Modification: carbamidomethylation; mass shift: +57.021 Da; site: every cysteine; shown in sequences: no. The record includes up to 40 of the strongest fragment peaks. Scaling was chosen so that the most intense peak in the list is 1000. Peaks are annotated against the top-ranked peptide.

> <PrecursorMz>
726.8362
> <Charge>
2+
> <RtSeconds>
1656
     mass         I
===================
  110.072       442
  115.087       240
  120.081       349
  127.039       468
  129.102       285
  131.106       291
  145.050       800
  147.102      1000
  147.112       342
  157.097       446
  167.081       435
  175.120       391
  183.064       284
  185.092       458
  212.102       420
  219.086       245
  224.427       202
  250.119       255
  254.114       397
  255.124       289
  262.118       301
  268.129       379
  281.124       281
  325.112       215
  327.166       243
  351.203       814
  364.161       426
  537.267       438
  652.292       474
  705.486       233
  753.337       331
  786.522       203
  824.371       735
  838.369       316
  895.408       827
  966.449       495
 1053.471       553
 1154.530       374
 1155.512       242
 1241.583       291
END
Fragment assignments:
147.112,y1 +K
351.203,y3 +GF
537.267,y5 +AD
652.292,y6 +D
753.337,y7 +T
824.371,y8 +A
895.408,y9 +A
966.449,y10 +A
1053.471,y11 +S
1154.530,y12 +T
212.102,b3 +GGP
129.102,y1-H2O
281.124,b4-H2O
157.097,int PS-CO
167.081,int PS-H2O
185.092,int PS
120.081,imm. F
Candidates, best first:
- GGPSTSAAATDADGFK	99%
Formula: C60H93N17O25 | Monoisotopic mass: 1451.6529 Da | Intensity explained: 50% | Bonds covered: 11 of 15 | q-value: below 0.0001 | Protein: Uncharacterized protein (CHLRE_01g001100v5, A0A2K3E4N7) | Organism: Chlamydomonas reinhardtii | Order taken from the database: G1-P3, A12-D13, G14-F15

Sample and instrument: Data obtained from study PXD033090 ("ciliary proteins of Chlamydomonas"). Species of origin: Chlamydomonas reinhardtii. The sample: strain: 21gr (CC-1690, mt+); genotype: wild type; material: cilia. Enzymatic digestion was performed using trypsin. Data were collected with HCD fragmentation on Q Exactive HF.